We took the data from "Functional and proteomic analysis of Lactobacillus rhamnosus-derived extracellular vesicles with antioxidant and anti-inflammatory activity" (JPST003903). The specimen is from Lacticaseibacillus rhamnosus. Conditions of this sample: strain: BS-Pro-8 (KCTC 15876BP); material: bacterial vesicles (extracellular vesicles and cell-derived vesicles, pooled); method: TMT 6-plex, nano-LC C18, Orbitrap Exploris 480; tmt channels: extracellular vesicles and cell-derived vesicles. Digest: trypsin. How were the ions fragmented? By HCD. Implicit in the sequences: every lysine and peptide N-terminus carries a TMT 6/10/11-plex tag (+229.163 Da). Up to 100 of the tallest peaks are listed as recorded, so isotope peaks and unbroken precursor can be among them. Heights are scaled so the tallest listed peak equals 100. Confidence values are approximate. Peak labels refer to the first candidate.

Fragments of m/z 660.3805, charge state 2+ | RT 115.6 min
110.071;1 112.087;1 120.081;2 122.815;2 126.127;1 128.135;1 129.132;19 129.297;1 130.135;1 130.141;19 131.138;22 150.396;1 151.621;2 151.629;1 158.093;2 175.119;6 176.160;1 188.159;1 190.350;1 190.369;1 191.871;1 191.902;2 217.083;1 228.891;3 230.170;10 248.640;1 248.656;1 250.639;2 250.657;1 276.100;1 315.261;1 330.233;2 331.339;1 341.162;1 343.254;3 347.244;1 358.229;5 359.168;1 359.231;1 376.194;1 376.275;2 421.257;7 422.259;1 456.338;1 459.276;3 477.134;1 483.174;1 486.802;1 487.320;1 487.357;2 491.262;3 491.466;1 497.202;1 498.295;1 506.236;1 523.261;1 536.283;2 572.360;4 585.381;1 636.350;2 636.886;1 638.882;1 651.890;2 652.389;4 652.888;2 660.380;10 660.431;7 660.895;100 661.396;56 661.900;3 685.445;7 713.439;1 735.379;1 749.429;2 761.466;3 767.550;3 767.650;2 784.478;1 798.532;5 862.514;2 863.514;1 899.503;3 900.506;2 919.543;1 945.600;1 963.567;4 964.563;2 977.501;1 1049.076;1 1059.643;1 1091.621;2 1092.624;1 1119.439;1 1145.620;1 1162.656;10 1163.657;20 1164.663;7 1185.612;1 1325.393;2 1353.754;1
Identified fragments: 175.119 y1; 421.257 y3; 536.283 y4; 735.379 y7; 977.501 y9; 343.254 b1; 456.338 b2; 585.381 b3; 713.439 b5; 784.478 b6; 899.503 b7; 158.093 y1-NH3; 315.261 a1; 685.445 a5; 660.380 precursor++; 112.087 imm R-NH3; 120.081 imm F; 230.170 whole tag; 126.127 reporter ion; 128.135 reporter ion; 129.132 reporter ion; 130.135 reporter ion; 130.141 reporter ion; 131.138 reporter ion; 422.259 y3 iso1; 900.506 b7 iso1
Putative peptide: LIEAGAN(deam)VFR (99%)
Calculated mass: 1318.7448 Da
Intensity explained: 29%
Bond coverage: 7 of 9
Protein match: Pyruvate kinase (pyk, A0A7Y7UHL5)
Residues: 23-32
Protein's organism: Lacticaseibacillus rhamnosus
Residues the ladder does not order: A4-G5, V8-F9